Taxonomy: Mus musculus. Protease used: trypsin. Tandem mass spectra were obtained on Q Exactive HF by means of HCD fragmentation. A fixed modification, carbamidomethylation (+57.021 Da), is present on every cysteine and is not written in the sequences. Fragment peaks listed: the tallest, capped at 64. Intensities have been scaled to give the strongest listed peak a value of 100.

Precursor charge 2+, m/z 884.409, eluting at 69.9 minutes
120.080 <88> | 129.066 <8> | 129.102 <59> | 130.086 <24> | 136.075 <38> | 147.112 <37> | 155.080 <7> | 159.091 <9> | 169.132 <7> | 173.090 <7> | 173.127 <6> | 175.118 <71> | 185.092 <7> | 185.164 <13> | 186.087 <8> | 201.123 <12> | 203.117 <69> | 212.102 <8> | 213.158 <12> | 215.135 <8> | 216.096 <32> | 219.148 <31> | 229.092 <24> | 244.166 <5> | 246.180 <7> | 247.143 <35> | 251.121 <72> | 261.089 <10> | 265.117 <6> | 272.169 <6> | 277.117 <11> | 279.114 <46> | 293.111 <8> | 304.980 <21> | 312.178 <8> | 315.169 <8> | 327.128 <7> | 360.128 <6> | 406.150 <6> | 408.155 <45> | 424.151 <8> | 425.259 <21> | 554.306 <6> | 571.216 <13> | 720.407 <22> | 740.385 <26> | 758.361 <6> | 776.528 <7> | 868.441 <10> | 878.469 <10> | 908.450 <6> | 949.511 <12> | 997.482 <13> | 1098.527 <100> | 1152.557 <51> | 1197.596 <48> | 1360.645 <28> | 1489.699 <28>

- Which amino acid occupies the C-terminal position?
  Arginine (R).

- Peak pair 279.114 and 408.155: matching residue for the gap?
  The residue matching the gap of 129.041 is glutamate (E), residue mass 129.043.

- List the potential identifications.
  FMEYVTEQWELHR - high, 99%

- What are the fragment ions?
  120.080 = imm(F) | 136.075 = imm(Y) | 159.091 = imm(W) | 173.127 = int. VT-28 | 175.118 = y1 | 201.123 = int. VT | 251.121 = a2 | 261.089 = int. ME | 265.117 = int. EY-28 | 279.114 = b2 | 293.111 = int. EY | 312.178 = y2 | 408.155 = b3 | 424.151 = int. MEY | 425.259 = y3 | 554.306 = y4 | 571.216 = b4 | 740.385 = y5 | 868.441 = y6 | 997.482 = y7 | 1098.527 = y8 | 1197.596 = y9 | 1360.645 = y10 | 1489.699 = y11